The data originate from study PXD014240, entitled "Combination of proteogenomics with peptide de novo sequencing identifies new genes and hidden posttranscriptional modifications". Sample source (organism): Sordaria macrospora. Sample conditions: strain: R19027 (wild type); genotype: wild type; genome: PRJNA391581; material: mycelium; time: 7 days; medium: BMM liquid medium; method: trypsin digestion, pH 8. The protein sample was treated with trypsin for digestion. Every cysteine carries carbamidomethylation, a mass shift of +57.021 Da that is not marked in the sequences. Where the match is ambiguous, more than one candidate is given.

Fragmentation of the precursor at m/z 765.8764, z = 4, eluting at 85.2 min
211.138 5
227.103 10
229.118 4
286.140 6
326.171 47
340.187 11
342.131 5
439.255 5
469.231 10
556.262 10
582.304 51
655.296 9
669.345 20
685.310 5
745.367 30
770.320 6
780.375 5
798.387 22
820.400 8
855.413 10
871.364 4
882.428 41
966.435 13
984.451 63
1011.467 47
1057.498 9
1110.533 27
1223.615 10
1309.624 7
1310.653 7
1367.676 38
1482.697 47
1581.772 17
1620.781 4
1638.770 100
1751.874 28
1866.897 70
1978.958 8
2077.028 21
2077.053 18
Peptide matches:
* LTDPELEGEPIDIGVDGSLVEHYPYFR (99%)
PTMs: none; Chemical formula: C139H206N32O46; Precursor error: +0.0 ppm; Share of listed intensity explained: 93%; Bond coverage: 18 of 26; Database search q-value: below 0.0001; Protein match: glucokinase (SMACR_01265, A0A8S8ZXR2); Neutral mass: 3059.476 Da
Interpreted peaks: 227.103 is internal PE, 229.118 is internal ID, 286.140 is internal DIG, 326.171 is internal PID, 340.187 is internal PEL, 342.131 is internal DPE, 439.255 is internal PIDI, 469.231 is internal PELE, 556.262 is b5, 582.304 is y4, 655.296 is internal PELEGE, 669.345 is b6, 745.367 is y5, 780.375 is b7-H2O, 798.387 is b7, 855.413 is b8, 882.428 is y6, 966.435 is b9-H2O, 984.451 is b9, 1011.467 is y7, 1110.533 is y8, 1223.615 is y9, 1309.624 is b12, 1310.653 is y10, 1367.676 is y11, 1482.697 is y12, 1581.772 is y13, 1620.781 is y14-H2O, 1638.770 is y14, 1751.874 is y15, 1866.897 is y16, 2077.028 is y18